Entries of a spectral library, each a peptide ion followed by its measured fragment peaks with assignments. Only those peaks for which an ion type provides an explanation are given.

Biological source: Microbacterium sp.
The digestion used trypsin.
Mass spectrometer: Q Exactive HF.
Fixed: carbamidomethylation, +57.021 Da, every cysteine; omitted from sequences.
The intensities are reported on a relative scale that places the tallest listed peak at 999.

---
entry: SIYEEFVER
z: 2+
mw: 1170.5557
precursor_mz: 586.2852
data:
- [86.097, 269, "imm. L/I"]
- [102.055, 27, "imm. E"]
- [112.087, 23, "imm. R-NH3"]
- [120.081, 60, "imm. F"]
- [136.076, 426, "imm. Y"]
- [173.128, 999, "a2"]
- [175.119, 150, "y1"]
- [201.123, 218, "b2"]
- [265.119, 97, "YE-CO internal"]
- [293.114, 91, "YE internal"]
- [304.161, 36, "y2"]
- [364.187, 10, "b3"]
- [403.229, 34, "y3"]
- [422.156, 31, "YEE internal"]
- [550.299, 123, "y4"]
- [661.328, 24, "y5-H2O"]
- [679.341, 233, "y5"]
- [790.373, 23, "y6-H2O"]
- [808.384, 200, "y6"]
- [971.445, 467, "y7"]
Confidence: 99%

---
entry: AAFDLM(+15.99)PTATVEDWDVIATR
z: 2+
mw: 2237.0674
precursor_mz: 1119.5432
data:
- [347.204, 65, "y3"]
- [405.177, 44, "b4"]
- [460.290, 48, "y4"]
- [559.354, 66, "y5"]
- [601.299, 60, "b6-CH4SO"]
- [975.496, 47, "y8"]
- [1104.536, 148, "y9"]
- [1203.600, 50, "y10"]
- [1304.639, 172, "y11"]
- [1375.698, 52, "y12"]
- [1555.770, 76, "y14-H2O"]
- [1573.787, 999, "y14"]
- [1656.820, 74, "y15-CH4SO"]
- [1720.807, 52, "y15"]
Confidence: 99%